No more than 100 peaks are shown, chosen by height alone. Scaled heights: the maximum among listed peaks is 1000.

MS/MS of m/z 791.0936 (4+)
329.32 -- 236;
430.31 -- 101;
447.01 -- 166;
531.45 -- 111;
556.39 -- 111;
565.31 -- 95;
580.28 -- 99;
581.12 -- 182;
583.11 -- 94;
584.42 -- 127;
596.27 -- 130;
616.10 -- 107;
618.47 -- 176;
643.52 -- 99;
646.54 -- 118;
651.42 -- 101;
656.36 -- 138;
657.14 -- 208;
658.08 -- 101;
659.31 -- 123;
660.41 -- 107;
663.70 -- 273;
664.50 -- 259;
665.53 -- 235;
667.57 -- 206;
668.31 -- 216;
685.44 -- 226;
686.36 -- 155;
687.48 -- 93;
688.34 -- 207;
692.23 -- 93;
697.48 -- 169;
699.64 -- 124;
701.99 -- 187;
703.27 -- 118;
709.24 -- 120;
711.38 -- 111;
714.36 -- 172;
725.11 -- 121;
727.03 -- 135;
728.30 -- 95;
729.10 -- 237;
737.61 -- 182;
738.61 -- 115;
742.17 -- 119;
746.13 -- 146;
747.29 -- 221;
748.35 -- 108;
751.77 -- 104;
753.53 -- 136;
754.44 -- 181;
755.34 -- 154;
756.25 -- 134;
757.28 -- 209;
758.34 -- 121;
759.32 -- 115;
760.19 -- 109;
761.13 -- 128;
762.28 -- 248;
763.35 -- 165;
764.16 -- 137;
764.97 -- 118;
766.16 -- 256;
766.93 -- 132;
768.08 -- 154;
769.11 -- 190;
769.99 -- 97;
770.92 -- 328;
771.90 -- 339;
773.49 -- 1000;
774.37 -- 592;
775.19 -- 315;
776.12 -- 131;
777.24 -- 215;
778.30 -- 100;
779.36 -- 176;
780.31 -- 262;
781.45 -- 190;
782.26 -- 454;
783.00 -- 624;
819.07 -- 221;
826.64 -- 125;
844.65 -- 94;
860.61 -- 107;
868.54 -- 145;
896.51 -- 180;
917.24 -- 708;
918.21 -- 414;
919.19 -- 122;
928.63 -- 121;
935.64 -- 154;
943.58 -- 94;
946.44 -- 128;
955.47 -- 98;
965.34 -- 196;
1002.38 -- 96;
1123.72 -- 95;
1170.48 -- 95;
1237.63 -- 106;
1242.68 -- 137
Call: RPAC[Carbamidomethyl]VTSYSC[Trioxidation]RPVYFRPSC[Carbamidomethyl]TESDSC[Carbamidomethyl]K - highly likely
Modifications: carbamidomethylation on C4, trioxidation on C10, carbamidomethylation on C19 and carbamidomethylation on C25; Chemical formula: C129H201N39O46S4; Calculated mass: 3160.3471 Da; Matched intensity: 10%; Bond coverage: 8 of 25; Protein match: Keratin-associated protein 16-1 (KRTAP16-1, A8MUX0); Residues: 435-460; Protein's organism: Homo sapiens; Precursor neutral mass: 3160.345 Da; Residues whose order the peaks leave open: R1-V5, S7-R11, Y14-R16, P17-T20, S22-K26
Labelled peaks: 584.42 = b(5) | 596.27 = y(5) | 685.44 = b(6) | 725.11 = y(6) | 819.07 = y(13)^2 | 868.54 = y(14)^2 | 917.24 = y(15)^2 | 1170.48 = y(10)

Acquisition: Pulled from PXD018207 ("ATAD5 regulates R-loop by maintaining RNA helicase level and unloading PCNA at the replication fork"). Species: Homo sapiens. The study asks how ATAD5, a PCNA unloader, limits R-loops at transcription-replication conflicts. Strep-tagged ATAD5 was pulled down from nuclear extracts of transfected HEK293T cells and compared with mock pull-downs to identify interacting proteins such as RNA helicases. HEK293T nuclear extracts, Strep-Tactin pull-down of Strep-tagII-ATAD5, desthiobiotin elution, SDS-PAGE, in-gel trypsin digestion; EASY-nLC 1200 with PepMap C18 column, Orbitrap Fusion Lumos MS/MS. Sample conditions: strain: HEK293T; material: nuclear extract; extract: Strep-Tactin pull-down. Proteolytic enzyme: trypsin. Data were collected with CID fragmentation on Orbitrap Fusion Lumos. The fragment scans are low resolution (about ±0.5 m/z).